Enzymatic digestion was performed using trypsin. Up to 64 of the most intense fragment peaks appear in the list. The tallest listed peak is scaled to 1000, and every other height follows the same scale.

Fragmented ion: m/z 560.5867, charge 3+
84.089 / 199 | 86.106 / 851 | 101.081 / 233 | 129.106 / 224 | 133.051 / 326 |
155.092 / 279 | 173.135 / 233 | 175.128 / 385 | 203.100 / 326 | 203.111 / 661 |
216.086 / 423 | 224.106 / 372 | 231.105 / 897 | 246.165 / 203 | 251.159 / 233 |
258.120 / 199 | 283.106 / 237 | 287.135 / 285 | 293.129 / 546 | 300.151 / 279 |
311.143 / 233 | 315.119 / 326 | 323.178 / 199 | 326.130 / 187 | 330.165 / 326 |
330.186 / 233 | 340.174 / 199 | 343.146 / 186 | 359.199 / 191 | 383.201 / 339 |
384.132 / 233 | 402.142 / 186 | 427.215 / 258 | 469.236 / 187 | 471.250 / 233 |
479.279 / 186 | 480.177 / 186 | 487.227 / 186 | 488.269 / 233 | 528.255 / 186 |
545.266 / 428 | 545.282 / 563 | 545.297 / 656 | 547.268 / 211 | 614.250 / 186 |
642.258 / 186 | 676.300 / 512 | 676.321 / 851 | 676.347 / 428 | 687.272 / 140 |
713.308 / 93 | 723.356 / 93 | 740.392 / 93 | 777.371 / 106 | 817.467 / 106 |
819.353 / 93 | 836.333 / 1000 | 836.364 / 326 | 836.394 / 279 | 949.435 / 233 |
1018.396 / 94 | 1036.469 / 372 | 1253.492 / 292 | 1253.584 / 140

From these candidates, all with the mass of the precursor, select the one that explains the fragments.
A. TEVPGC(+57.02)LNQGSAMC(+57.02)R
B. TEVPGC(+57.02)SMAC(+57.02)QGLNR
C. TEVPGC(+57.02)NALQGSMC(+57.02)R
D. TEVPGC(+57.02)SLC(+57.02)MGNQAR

D

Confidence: confident
Marked peaks: 545.282 = y5 | 676.321 = y6 | 836.364 = y7 | 949.435 = y8 | 1036.469 = y9 | 330.165 = b3 | 427.215 = b4 | 528.255 = y5-NH3 | 203.100 = a2